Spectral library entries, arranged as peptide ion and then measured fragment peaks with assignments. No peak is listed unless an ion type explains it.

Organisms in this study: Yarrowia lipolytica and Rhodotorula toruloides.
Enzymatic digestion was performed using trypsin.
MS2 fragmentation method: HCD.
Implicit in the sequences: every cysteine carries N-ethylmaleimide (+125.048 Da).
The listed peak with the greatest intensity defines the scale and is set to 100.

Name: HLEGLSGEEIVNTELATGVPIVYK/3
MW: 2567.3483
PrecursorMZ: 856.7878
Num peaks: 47
147.111 16 y1
198.086 8 internal NT-H2O
211.143 19 internal PI
216.097 17 internal NT
223.154 7 a2
231.097 8 internal TE
251.149 18 b2
310.175 33 y2
310.212 21 internal VPI
327.129 8 internal NTE-H2O
345.141 10 internal NTE
409.243 22 y3
458.224 7 internal NTEL
476.719 15 b9^2
533.262 19 b10^2
550.298 18 b5
582.794 14 b11^2
619.379 100 y5
637.328 7 b6
681.338 52 b13-H2O^2
690.344 41 b13^2
693.881 11 y13-H2O^2
718.449 18 y6
745.857 34 b14-H2O^2
746.359 50 b14-H2O^2+i
754.871 11 b14^2
775.470 79 y7
802.400 9 b15-H2O^2
802.899 13 b15-NH3^2
811.410 8 b15^2
811.909 10 b15^2+i
823.391 20 b8
876.515 65 y8
916.952 12 b18-H2O^2
929.533 16 y9-H2O
947.554 72 y9
952.434 89 b9
1060.635 36 y10
1065.517 78 b10
1164.587 76 b11
1189.675 15 y11
1278.622 29 b12
1290.720 11 y12
1386.761 10 y13-H2O
1404.767 11 y13
1405.778 13 y13+i
1508.725 16 b14
How sure: 99%

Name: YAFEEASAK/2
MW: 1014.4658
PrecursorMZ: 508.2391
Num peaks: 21
120.080 40 immonium F
129.102 7 y1-H2O
130.086 5 y1-NH3
136.075 63 immonium Y
147.112 12 y1
201.122 2 y2-NH3
207.112 58 a2
218.149 12 y2
235.107 33 b2
249.123 8 internal FE-CO
277.118 15 internal FE
305.182 5 y3
376.218 7 y4
382.177 3 b3
391.190 13 y7^2
505.260 14 y5
634.303 23 y6
763.358 3 y7-H2O
780.319 3 b7-H2O
781.371 100 y7
852.407 37 y8
How sure: 99%

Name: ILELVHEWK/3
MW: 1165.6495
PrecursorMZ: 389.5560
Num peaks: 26
110.070 100 immonium H
129.101 18 y1-H2O
130.085 14 y1-NH3
147.111 34 y1
199.179 34 a2
215.137 59 internal LE-CO
227.173 5 b2
243.132 50 internal LE
267.107 16 internal HE
300.147 13 y4^2
333.190 28 y2
349.683 9 y5^2
356.216 13 b3
366.179 11 internal VHE
406.225 16 y6^2
444.223 12 y3-H2O
461.741 42 y7-H2O^2
462.235 12 y3
470.746 8 y7^2
479.259 22 internal ELVH
527.289 22 y8^2
581.282 7 y4-H2O
599.293 51 y4
698.360 29 y5
811.442 44 y6
940.488 21 y7
How sure: 99%

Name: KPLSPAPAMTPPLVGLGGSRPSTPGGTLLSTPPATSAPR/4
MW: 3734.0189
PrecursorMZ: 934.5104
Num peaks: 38
350.192 4 y7^2
398.718 39 y8^2
407.263 3 internal PPLV
449.242 3 y9^2
594.360 3 b6
594.823 3 b12^2
651.367 5 b13^2
699.376 11 y7
700.901 11 b14^2
729.412 12 b15^2
785.952 11 b16^2
796.429 100 y8
814.463 6 b17^2
842.456 4 b27^3
897.476 18 y9
902.491 5 y38^4
914.502 9 y29^3
964.542 21 b20^2
976.523 3 b10-H2O
984.508 39 y10
994.536 23 b10
1056.580 3 b22^2
1083.070 6 y23^2
1097.590 14 y11
1107.106 35 b23^2
1168.116 8 y25^2
1184.140 4 b25^2
1212.653 8 b26^2
1254.172 26 b27-H2O^2
1263.177 47 b27^2
1301.720 3 b13
1319.718 45 b28^2
1376.258 13 b29^2
1400.791 3 b14
1410.769 4 b30-H2O^2
1419.777 5 b30^2
1461.296 7 b31-H2O^2
1470.299 21 b31^2
How sure: 99%